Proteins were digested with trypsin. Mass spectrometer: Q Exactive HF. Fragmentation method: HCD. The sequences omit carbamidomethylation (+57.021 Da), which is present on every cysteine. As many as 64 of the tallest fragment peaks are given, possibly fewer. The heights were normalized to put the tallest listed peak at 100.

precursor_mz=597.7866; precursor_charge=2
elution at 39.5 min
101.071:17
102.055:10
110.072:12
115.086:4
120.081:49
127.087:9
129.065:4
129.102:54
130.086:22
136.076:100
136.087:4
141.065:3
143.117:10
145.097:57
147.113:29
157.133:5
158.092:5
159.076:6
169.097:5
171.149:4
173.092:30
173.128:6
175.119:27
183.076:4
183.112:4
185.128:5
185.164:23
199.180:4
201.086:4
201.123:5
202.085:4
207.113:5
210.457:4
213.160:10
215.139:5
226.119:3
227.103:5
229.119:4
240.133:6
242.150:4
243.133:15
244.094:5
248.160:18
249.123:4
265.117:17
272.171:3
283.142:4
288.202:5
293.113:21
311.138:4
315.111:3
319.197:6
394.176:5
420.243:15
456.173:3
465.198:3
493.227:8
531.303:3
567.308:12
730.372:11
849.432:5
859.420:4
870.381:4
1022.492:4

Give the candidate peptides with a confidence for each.
TAYEYFTATK
Estimated probability: 0.99

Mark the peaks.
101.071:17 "unassigned"
102.055:10 "Imm-E"
110.072:12 "unassigned"
115.086:4 "unassigned"
120.081:49 "Imm-F"
127.087:9 "unassigned"
129.065:4 "unassigned"
129.102:54 "y1-H2O"
130.086:22 "y1-NH3"
136.076:100 "Imm-Y"
136.087:4 "unassigned"
141.065:3 "unassigned"
143.117:10 "unassigned"
145.097:57 "a2"
147.113:29 "y1"
157.133:5 "unassigned"
158.092:5 "unassigned"
159.076:6 "unassigned"
169.097:5 "unassigned"
171.149:4 "unassigned"
173.092:30 "b2"
173.128:6 "unassigned"
175.119:27 "unassigned"
183.076:4 "unassigned"
183.112:4 "unassigned"
185.128:5 "unassigned"
185.164:23 "unassigned"
199.180:4 "unassigned"
201.086:4 "unassigned"
201.123:5 "unassigned"
202.085:4 "unassigned"
207.113:5 "unassigned"
210.457:4 "unassigned"
213.160:10 "unassigned"
215.139:5 "unassigned"
226.119:3 "unassigned"
227.103:5 "unassigned"
229.119:4 "unassigned"
240.133:6 "unassigned"
242.150:4 "unassigned"
243.133:15 "unassigned"
244.094:5 "unassigned"
248.160:18 "y2"
249.123:4 "internal FT"
265.117:17 "internal YE-CO"
272.171:3 "unassigned"
283.142:4 "internal YF-CO"
288.202:5 "unassigned"
293.113:21 "internal YE"
311.138:4 "internal YF"
315.111:3 "unassigned"
319.197:6 "y3"
394.176:5 "unassigned"
420.243:15 "y4"
456.173:3 "internal YEY"
465.198:3 "b4"
493.227:8 "unassigned"
531.303:3 "unassigned"
567.308:12 "y5"
730.372:11 "y6"
849.432:5 "unassigned"
859.420:4 "y7"
870.381:4 "unassigned"
1022.492:4 "y8"

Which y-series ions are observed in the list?
y1, y2, y3, y4, y5, y6, y7 and y8.